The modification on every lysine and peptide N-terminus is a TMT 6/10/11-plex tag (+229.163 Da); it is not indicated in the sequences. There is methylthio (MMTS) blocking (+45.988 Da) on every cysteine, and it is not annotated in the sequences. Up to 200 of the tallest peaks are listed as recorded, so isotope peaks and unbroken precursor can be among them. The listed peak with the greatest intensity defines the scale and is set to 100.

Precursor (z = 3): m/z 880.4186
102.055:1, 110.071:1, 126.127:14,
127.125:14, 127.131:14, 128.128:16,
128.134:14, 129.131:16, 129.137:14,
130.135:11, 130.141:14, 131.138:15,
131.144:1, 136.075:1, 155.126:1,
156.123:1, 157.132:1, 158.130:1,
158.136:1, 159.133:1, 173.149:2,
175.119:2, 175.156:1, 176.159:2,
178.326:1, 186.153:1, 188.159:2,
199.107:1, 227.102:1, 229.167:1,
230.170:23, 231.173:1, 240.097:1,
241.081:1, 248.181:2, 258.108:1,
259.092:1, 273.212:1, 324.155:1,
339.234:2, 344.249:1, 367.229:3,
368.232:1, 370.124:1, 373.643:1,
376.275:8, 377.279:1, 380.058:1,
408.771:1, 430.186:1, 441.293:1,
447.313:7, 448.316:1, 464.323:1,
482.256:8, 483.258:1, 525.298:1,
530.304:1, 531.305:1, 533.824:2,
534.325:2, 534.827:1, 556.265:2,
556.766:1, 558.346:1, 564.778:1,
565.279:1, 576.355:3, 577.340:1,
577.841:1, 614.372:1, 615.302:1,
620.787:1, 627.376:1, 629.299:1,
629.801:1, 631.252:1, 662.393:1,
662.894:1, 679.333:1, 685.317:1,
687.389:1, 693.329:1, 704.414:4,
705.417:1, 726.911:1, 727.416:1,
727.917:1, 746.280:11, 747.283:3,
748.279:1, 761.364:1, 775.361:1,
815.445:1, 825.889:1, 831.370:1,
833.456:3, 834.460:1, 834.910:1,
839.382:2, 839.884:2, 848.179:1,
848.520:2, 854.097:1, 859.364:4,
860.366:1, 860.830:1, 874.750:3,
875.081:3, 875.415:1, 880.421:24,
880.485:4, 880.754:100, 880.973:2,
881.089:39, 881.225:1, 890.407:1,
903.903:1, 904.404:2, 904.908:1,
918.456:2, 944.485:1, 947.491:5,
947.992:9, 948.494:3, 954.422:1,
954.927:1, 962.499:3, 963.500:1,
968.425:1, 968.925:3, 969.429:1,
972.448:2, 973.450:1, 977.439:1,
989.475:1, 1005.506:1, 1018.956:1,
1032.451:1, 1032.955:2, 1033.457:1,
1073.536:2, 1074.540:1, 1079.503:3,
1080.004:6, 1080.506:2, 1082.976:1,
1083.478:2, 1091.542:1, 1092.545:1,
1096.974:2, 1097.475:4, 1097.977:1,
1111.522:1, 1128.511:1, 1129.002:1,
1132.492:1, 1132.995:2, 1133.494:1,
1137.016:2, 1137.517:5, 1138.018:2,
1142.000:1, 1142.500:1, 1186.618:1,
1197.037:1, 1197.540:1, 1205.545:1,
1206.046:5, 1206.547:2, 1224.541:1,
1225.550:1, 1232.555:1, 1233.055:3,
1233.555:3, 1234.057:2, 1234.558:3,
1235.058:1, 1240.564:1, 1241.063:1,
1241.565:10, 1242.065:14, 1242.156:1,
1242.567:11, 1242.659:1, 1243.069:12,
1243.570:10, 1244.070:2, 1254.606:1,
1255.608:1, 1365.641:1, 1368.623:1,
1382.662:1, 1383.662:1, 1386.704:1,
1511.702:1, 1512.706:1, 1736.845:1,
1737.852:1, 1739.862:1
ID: HDCDLLREQYEEEQEAK
Certainty: 99%
Modifications: only the fixed ones; Molecular formula: C105[13C]8H177N27[15N]2O39S2; Error: -2.6 ppm; Share of listed intensity explained: 55%; Backbone bonds with an ion: 16 of 16; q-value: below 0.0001; Order not fixed by the main ion series: none
Peaks accounted for:
880.421,prec^3
230.170,intact tag
129.131,reporter
128.128,reporter
131.138,reporter
130.141,reporter
126.127,reporter
128.134,reporter
127.125,reporter
129.137,reporter
127.131,reporter
130.135,reporter
746.280,b4
947.992,y13^2+i
376.275,y1
482.256,b2
447.313,y2
1080.004,y15^2+i
1137.517,y16^2+i
947.491,y13^2
704.414,y4
1097.475,b15^2+i
859.364,b5
962.499,y6
576.355,y3
367.229,b1
833.456,y5
747.283,b4+i
948.494,y13^2+2i
874.750,prec-NH3^3
1079.503,y15^2
968.925,b13^2+i
875.081,prec-NH3^3+i
972.448,b6
1080.506,y15^2+2i
904.404,b12^2+i
1138.018,y16^2+2i
1137.016,y16^2
339.234,a1
839.884,b11^2+i
1032.955,b14^2+i
556.265,b7-NH3^2
1132.995,b16^2+i
1096.974,b15^2
1073.536,y7-H2O
839.382,b11^2
1091.542,y7
241.081,internal EE-H2O
110.071,Imm-H
860.366,b5+i
968.425,b13^2
1254.606,y8
483.258,b2+i
1255.608,y8+i
231.173,intact tag+i
1097.977,b15^2+2i
963.500,y6+i
903.903,b12^2
373.643,b4^2
430.186,b5^2
102.055,Imm-E
620.787,b8-NH3^2
1240.564,b8-NH3
973.450,b6+i
1092.545,y7+i
834.460,y5+i
136.075,Imm-Y
377.279,y1+i
629.299,b8^2
259.092,internal EE
825.889,y11-NH3^2
448.316,y2+i
556.766,b7-NH3^2+i
564.778,b7^2
705.417,y4+i
1111.522,b7-NH3
687.389,y4-NH3
815.445,y5-H2O
944.485,y6-H2O
631.252,b3
1032.451,b14^2
1074.540,y7-H2O+i
875.415,prec-NH3^3+2i
969.429,b13^2+2i
1128.511,y16-NH3^2
1383.662,y9+i
1033.457,b14^2+2i
1382.662,y9
240.097,internal EQ-H2O
1133.494,b16^2+2i
1511.702,y10
1132.492,b16^2
131.144,reporter
565.279,b7^2+i
258.108,internal EQ
380.058,internal DCD
1512.706,y10+i
629.801,b8^2+i
558.346,y3-H2O
831.370,a5
693.329,b9^2
1365.641,y9-NH3
904.908,b12^2+2i
1368.623,b9-NH3
368.232,b1+i

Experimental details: Organism of origin: Mus musculus. Experimental condition: strain: C57BL/6J; material: quadriceps muscle; extract: TiO2 phosphopeptide enrichment (acetyl-lysine flow-through); sex: female; mixed groups: young, aged, aged + Corylin, pooled reference. Digestion was done with trypsin. MS/MS acquired on Orbitrap Fusion Lumos.